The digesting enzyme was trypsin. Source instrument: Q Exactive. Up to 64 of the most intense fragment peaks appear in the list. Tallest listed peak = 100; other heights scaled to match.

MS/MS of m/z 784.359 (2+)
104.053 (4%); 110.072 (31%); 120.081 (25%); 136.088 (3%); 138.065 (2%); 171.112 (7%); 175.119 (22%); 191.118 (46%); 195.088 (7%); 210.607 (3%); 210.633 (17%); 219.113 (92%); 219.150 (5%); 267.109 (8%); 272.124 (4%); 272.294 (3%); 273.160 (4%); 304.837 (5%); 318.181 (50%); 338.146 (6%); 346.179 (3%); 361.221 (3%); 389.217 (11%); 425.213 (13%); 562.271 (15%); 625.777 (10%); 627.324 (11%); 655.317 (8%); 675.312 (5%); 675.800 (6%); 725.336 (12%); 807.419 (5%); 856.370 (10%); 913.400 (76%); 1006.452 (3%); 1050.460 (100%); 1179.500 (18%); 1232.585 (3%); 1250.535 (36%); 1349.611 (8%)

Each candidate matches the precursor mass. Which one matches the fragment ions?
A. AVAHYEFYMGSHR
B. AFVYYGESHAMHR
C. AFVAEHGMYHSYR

C, namely AFVAEHGMYHSYR. The b and y ion matches total 2 for A, 7 for B and 17 for C.

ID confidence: 99%
Peaks accounted for:
- 104.053: imm. M
- 110.072: imm. H
- 120.081: imm. F
- 171.112: VA internal
- 175.119: y1
- 191.118: a2
- 195.088: HG internal
- 219.113: b2
- 267.109: EH internal
- 318.181: b3
- 338.146: AEH internal
- 361.221: a4
- 389.217: b4
- 425.213: y3
- 562.271: y4
- 625.777: y10++
- 627.324: a6
- 655.317: b6
- 675.312: y11++
- 725.336: y5
- 856.370: y6
- 913.400: y7
- 1006.452: b9
- 1050.460: y8
- 1179.500: y9
- 1250.535: y10
- 1349.611: y11